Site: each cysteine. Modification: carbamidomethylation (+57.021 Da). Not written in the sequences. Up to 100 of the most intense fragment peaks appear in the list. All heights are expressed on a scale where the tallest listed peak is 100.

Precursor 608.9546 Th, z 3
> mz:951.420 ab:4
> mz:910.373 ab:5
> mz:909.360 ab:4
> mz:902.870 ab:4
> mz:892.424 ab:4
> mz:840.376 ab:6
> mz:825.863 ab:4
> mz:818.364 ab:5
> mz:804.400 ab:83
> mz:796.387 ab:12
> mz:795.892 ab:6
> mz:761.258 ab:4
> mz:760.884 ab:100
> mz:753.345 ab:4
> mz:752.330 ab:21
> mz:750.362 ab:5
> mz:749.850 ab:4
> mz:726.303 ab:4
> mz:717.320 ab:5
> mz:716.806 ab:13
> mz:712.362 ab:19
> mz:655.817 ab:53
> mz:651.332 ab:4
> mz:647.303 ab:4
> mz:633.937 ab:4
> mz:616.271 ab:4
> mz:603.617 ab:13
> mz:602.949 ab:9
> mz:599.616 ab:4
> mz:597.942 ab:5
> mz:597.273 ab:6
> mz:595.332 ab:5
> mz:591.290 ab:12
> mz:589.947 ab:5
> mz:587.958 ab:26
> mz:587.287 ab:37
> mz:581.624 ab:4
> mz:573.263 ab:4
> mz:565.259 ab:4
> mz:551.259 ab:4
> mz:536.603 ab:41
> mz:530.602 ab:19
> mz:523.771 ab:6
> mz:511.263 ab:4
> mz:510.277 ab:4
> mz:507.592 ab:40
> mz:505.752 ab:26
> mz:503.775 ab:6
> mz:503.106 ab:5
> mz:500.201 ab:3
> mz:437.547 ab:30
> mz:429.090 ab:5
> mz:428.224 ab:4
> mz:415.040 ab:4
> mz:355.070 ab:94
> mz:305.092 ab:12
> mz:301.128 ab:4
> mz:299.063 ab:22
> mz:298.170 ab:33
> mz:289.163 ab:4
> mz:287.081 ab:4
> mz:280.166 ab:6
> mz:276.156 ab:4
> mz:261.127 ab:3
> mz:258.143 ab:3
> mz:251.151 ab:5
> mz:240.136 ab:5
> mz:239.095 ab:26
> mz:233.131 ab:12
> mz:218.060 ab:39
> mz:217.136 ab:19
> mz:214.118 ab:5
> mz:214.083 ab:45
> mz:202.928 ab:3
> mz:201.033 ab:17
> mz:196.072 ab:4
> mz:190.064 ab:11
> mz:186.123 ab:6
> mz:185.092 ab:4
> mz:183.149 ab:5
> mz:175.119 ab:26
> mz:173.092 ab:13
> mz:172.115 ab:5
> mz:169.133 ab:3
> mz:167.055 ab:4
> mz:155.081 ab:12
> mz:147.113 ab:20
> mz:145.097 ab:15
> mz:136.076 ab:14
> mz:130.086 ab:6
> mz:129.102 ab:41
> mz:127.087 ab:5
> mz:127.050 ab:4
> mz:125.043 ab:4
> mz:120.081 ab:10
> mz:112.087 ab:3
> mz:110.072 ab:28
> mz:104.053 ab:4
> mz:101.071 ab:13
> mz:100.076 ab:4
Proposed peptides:
1. GCSPLHYAAASDTYRR: 99%
Calculated monoisotopic mass: 1823.8373 Da; Explained intensity: 45%; Bond coverage: 9 of 15; Species: Homo sapiens; Measured neutral mass: 1823.842 Da; Residues whose order the peaks leave open: A8-D12, T13-R15
Peak identities: [(110.07, "H immonium"), (112.09, "R-NH3 immonium"), (136.08, "Y immonium"), (175.12, "y1"), (190.06, "a2"), (214.12, "internal-AAA"), (218.06, "b2"), (287.08, "b3-H2O"), (289.16, "y4-H2O 2+"), (298.17, "y4 2+"), (305.09, "b3"), (505.75, "y9 2+"), (507.59, "y13 3+"), (511.26, "internal-PLHY"), (536.60, "y14 3+"), (587.29, "y10 2+"), (589.95, "y15 3+"), (595.33, "y4"), (602.95, "parent-H2O 3+"), (647.30, "y11-NH3 2+"), (655.82, "y11 2+"), (712.36, "y12 2+"), (760.88, "y13 2+"), (795.89, "y14-NH3 2+"), (804.40, "y14 2+")]

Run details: The material is from Homo sapiens. The study screens for substrates of the prolyl hydroxylase PHD3 and the asparaginyl hydroxylase FIH in HEK293T cells, using DMOG to trap enzyme-substrate complexes. V5-tagged hydroxylases or an empty vector were overexpressed, with or without DMOG, then immunoprecipitated and analysed by label-free quantitative interaction proteomics. The enzyme used for digestion was trypsin. Precursor fragmentation: HCD.